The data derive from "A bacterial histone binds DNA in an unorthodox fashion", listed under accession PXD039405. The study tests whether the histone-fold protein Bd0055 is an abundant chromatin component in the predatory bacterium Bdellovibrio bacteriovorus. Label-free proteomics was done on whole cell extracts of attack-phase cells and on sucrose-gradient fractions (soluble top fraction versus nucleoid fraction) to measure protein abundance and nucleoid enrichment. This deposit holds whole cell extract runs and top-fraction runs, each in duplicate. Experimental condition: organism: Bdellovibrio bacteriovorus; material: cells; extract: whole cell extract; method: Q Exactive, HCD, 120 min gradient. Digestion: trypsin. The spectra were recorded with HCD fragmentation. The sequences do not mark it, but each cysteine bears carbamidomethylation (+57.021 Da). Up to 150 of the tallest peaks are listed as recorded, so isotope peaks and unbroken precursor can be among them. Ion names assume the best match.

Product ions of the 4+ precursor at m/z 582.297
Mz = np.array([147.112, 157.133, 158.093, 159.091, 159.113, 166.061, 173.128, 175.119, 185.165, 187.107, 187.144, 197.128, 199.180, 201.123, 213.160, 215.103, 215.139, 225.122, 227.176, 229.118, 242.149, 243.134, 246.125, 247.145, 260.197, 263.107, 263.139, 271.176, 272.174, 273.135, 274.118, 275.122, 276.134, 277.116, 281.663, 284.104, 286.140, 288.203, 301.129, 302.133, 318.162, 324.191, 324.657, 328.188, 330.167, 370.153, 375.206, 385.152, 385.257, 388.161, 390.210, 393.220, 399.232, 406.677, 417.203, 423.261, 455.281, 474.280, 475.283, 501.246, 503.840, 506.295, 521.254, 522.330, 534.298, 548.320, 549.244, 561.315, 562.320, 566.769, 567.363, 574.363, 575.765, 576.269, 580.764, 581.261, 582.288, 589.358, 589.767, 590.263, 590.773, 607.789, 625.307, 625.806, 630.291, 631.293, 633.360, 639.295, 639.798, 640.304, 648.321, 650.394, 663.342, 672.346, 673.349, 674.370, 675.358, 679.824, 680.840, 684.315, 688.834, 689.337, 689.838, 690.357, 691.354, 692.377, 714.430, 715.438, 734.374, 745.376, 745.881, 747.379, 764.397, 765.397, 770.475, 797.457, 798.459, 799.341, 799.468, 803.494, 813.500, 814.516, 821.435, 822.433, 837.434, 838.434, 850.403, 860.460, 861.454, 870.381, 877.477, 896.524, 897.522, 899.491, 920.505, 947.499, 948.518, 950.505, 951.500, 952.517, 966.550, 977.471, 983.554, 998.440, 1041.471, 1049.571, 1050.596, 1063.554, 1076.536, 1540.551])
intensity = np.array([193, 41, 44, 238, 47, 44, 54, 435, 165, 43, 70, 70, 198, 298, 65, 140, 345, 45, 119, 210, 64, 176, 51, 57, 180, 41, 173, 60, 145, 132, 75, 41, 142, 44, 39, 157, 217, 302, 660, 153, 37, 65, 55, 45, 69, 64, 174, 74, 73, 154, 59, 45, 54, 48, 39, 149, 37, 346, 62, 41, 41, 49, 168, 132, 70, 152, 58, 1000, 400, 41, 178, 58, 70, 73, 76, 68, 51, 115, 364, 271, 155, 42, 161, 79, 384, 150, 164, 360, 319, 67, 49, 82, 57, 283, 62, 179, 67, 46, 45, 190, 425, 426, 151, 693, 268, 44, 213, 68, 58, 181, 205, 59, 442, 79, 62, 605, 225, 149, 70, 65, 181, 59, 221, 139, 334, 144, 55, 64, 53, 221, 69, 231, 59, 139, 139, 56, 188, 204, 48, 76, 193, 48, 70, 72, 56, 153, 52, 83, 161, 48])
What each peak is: 175.119: y1, 288.203: y2, 474.280: y3, 561.315: y4, 690.357: y5, 837.434: y6, 950.505: y7, 1049.571: y8, 301.129: b2, 388.161: b3, 501.246: b4, 630.291: b5, 1041.471: b9, 589.767: b10++, 639.295: b11++, 688.834: b12++, 745.376: b13++, 1076.536: b18++, 158.093: y1-NH3, 271.176: y2-NH3, 672.346: y5-H2O, 663.342: y11-NH3++, 370.153: b3-H2O, 679.824: b12-H2O++, 273.135: a2, 173.128: internal SL-CO, 185.165: internal VL-CO, 201.123: internal SL, 213.160: internal VL, 215.139: internal LE-CO, 225.122: internal LE-H2O, 243.134: internal LE, 246.125: internal SW-CO, 274.118: internal SW, 277.116: internal FE, 330.167: internal SLE, 549.244: internal PQEGH, 159.091: immonium W, 302.133: b2 13C, 475.283: y3 13C, 562.320: y4 13C, 631.293: b5 13C, 639.798: b11++ 13C, 640.304: b11++ 13C2, 673.349: y5-H2O 13C, 689.337: b12++ 13C, 689.838: b12++ 13C2, 691.354: y5 13C, 745.881: b13++ 13C, 838.434: y6 13C, 951.500: y7 13C
Proposed peptide: YHSLEPQEGHVVLFESWLR
Reliability: 0.99
PTMs: none | Molecular formula: C108H156N28O30 | Intensity explained: 50% | Bond coverage: 14 of 18 | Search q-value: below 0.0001 | Source protein: Fe2OG dioxygenase domain-containing protein (B9G79_08990, A0A1Z3N892) | Position in protein: 163-181 | Observed mass: 2325.159 Da | Residues whose order the peaks leave open: Y1-H2, P6-G9
Looks chimeric with: VDAITDYLPR/2 at m/z 581.81, with 215.103: b2, 272.174: y2, 286.140: b3, 385.257: y3, 548.320: y4, 764.397: y6, 877.477: y7, 948.518: y8